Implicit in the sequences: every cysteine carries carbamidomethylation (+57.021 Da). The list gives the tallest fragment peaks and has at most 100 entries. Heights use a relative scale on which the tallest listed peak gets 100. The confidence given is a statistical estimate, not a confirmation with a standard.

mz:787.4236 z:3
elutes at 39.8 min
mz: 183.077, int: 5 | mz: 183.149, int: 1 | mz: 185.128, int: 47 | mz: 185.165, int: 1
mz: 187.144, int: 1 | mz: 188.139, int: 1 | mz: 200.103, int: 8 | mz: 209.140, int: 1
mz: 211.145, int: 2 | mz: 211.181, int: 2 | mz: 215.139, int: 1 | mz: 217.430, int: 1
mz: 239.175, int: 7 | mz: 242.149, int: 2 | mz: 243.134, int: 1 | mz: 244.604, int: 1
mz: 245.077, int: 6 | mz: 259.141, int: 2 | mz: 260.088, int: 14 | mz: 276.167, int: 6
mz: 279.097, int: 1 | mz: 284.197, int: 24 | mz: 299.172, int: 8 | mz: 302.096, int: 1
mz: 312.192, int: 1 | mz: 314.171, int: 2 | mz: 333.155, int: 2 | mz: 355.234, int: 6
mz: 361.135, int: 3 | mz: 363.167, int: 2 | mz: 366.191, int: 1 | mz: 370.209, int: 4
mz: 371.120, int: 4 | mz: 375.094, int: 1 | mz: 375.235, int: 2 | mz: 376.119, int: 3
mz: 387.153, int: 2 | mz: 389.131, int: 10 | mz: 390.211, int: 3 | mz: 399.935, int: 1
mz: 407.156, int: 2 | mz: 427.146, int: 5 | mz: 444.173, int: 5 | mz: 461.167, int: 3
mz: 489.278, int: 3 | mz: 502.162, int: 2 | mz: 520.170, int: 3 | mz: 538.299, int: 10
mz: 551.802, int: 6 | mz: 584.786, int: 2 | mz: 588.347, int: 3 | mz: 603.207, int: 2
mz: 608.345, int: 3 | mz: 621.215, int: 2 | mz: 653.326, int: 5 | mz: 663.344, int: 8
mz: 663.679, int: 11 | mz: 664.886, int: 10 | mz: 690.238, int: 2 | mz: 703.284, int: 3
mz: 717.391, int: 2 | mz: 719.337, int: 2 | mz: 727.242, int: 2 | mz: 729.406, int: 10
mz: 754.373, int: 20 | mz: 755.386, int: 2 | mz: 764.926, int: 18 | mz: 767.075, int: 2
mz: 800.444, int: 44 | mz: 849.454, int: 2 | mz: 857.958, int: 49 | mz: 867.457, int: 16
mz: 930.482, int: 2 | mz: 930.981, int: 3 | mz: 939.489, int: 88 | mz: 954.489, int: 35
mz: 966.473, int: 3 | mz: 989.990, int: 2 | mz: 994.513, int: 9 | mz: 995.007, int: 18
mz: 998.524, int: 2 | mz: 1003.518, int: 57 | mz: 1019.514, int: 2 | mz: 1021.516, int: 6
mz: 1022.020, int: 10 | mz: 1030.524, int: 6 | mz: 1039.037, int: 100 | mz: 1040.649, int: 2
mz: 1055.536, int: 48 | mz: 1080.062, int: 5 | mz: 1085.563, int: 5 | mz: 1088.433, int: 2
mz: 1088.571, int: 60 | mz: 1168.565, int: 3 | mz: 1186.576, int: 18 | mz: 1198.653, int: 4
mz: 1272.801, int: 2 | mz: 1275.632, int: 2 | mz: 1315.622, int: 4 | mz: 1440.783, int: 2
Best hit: AIVAQYDAAELITQREVVSQR - confident
Chemical formula: C102H170N30O34
Precursor mass error: -0.3 ppm
Bonds covered: 15 of 20
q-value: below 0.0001
Order taken from the database: A1-I2, T13-R15, S19-R21
Interpreted peaks:
390.211,y3
489.278,y4
588.347,y5
717.391,y6
551.802,y9^2
608.345,y10^2
664.886,y11^2
729.406,y12^2
764.926,y13^2
800.444,y14^2
857.958,y15^2
939.489,y16^2
1003.518,y17^2
1039.037,y18^2
1088.571,y19^2
185.128,b2
284.197,b3
355.234,b4
1085.563,y9-NH3
1198.653,y10-NH3
1440.783,y12-NH3
930.482,y16-H2O^2
930.981,y16-NH3^2
994.513,y17-H2O^2
995.007,y17-NH3^2
1030.524,y18-NH3^2
1080.062,y19-NH3^2
187.144,int IT-CO
200.103,int AQ
215.139,int IT
243.134,int EL
279.097,int YD
299.172,int VAQ
314.171,int AEL
363.167,int AQY
387.153,int DAAE
407.156,int QYD
Probably co-isolated: SGDEMTSLTDYVTR/2 at m/z 787.85, with b3 260.088, y2 276.167, y3 375.235, b4 389.131, b5 520.170, y4 538.299, b6 621.215, y5 653.326, y6 754.373, y7 867.457, y8 954.489, y9 1055.536, y10 1186.576, y11 1315.622

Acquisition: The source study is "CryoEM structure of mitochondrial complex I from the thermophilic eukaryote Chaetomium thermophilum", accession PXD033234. Sample origin: Thermochaetoides thermophila. The proteins were cleaved with trypsin. For these measurements the instrument was Orbitrap Fusion Lumos and fragmentation was done by HCD.